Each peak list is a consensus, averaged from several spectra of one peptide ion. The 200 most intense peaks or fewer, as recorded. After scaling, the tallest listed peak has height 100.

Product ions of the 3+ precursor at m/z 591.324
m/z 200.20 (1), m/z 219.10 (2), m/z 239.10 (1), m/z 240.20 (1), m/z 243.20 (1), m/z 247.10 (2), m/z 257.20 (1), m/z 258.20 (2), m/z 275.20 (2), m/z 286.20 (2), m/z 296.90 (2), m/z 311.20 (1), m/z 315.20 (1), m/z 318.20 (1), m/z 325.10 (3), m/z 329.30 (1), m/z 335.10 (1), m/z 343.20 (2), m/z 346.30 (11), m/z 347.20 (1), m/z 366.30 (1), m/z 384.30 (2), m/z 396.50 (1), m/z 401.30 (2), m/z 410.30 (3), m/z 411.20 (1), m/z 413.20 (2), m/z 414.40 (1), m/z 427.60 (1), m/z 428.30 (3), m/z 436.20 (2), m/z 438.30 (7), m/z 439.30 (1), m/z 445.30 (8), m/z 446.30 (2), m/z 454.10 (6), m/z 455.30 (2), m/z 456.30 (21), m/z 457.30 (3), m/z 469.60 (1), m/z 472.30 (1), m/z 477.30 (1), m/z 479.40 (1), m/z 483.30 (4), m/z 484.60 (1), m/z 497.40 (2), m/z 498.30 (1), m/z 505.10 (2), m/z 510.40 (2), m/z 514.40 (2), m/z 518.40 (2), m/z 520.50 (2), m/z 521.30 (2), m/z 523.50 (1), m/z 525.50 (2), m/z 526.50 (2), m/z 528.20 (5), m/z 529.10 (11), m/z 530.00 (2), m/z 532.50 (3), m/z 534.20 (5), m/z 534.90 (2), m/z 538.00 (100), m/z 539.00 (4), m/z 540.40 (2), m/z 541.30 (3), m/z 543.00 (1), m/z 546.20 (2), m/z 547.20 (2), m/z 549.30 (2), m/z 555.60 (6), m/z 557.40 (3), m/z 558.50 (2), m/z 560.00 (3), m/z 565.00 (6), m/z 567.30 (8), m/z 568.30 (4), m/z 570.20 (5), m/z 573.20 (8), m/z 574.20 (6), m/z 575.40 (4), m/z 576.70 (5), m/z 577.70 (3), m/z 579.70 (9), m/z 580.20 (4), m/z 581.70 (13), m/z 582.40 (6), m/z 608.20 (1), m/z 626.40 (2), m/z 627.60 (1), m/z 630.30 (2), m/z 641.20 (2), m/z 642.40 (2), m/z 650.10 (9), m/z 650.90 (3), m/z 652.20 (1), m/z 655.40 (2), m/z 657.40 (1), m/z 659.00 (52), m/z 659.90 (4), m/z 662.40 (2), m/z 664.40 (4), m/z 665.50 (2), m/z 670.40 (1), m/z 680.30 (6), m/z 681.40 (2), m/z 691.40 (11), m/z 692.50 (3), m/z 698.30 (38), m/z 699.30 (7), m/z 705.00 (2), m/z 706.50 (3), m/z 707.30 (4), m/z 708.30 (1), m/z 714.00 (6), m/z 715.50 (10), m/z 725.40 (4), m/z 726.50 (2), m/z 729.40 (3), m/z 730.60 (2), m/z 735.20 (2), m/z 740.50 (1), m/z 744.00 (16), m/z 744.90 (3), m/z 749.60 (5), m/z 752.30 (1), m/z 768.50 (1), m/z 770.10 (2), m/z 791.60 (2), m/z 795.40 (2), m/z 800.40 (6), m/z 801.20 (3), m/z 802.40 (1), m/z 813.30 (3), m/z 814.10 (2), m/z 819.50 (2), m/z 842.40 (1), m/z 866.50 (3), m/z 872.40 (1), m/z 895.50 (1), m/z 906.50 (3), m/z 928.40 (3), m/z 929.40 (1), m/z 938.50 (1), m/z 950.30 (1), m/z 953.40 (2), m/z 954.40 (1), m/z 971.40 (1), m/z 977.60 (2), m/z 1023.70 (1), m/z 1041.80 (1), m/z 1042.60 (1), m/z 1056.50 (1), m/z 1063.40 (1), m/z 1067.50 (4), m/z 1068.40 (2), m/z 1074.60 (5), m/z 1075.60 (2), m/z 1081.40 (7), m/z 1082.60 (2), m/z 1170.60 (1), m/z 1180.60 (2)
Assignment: GDLGIEIPASQVFVAQK (99%)
Modified residues: none; Elemental formula: C80H130N20O25; Monoisotopic mass: 1770.9516 Da; Explained intensity: 52%
Fragment matches: 343.20 -> b4; 346.30 -> y3; 445.30 -> y4; 446.30 -> y4 13C; 456.30 -> b5; 457.30 -> b5 13C; 529.10 -> y10-H2O++ or y10-NH3++; 538.00 -> y10++; 567.30 -> b6-H2O; 568.30 -> b6-H2O 13C; 581.70 -> b12-H2O++; 650.10 -> y12-H2O++; 659.00 -> y12++; 691.40 -> y6; 692.50 -> y6 13C; 698.30 -> b7; 699.30 -> b7 13C; 715.50 -> y13++; 744.00 -> y14++; 819.50 -> y7; 866.50 -> b9; 906.50 -> y8; 953.40 -> b10; 954.40 -> b10 13C; 1074.60 -> y10; 1075.60 -> y10 13C; 1180.60 -> b12

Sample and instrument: Species sampled: Schizosaccharomyces pombe. Fragmentation was done with CID. Fragment tolerance: 0.5 m/z.